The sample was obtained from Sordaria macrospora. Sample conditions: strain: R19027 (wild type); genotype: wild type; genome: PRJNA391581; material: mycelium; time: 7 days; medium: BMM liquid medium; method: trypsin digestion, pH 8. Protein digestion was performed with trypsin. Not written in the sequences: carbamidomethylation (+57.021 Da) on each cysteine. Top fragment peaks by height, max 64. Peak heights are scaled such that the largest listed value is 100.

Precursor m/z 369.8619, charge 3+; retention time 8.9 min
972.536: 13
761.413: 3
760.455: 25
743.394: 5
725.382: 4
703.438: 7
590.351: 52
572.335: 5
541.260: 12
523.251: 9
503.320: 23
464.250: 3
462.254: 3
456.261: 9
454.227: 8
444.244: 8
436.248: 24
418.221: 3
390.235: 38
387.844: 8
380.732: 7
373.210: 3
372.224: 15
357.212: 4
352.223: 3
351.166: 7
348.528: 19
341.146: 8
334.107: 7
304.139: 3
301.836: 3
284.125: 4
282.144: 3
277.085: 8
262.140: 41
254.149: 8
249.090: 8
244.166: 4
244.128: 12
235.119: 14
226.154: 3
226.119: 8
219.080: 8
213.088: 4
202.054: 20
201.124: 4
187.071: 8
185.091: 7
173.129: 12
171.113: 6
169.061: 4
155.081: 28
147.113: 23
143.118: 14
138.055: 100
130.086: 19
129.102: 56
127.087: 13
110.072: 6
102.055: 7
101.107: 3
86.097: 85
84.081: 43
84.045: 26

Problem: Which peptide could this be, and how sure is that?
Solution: AM(ox)EGLSIKDK - 99%

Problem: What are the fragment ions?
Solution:
| m/z | ion |
|---|---|
| 84.05 | immonium E-H2O |
| 84.08 | immonium K-NH3 |
| 86.10 | immonium L/I |
| 101.11 | immonium K |
| 102.06 | immonium E |
| 129.10 | y(1)-H2O |
| 130.09 | y(1)-NH3 |
| 143.12 | GL-CO internal |
| 147.11 | y(1) |
| 155.08 | b(2)-CH4SO |
| 169.06 | EG-H2O internal |
| 171.11 | GL internal |
| 173.13 | LS-CO internal |
| 187.07 | EG internal |
| 201.12 | LS internal |
| 219.08 | b(2) |
| 244.13 | y(2)-H2O |
| 249.09 | M(ox)E-CO internal |
| 262.14 | y(2) |
| 277.09 | M(ox)E internal |
| 284.13 | b(3)-CH4SO |
| 334.11 | M(ox)EG internal |
| 341.15 | b(4)-CH4SO |
| 348.53 | prec-CH4SO+++ |
| 352.22 | y(6)++ |
| 357.21 | IKD internal |
| 372.22 | y(3)-H2O |
| 373.21 | y(3)-NH3 |
| 380.73 | y(7)++ |
| 390.24 | y(3) |
| 436.25 | y(8)-H2O++ |
| 444.24 | SIKD internal |
| 503.32 | y(4) |
| 541.26 | b(6)-CH4SO |
| 572.34 | y(5)-H2O |
| 590.35 | y(5) |
| 703.44 | y(6) |
| 760.46 | y(7) |
| 972.54 | y(9)-CH4SO |

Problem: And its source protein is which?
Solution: Globin-sensor domain-containing protein (SMACR_00294, A0A8S9A5U9), residues 274 to 283.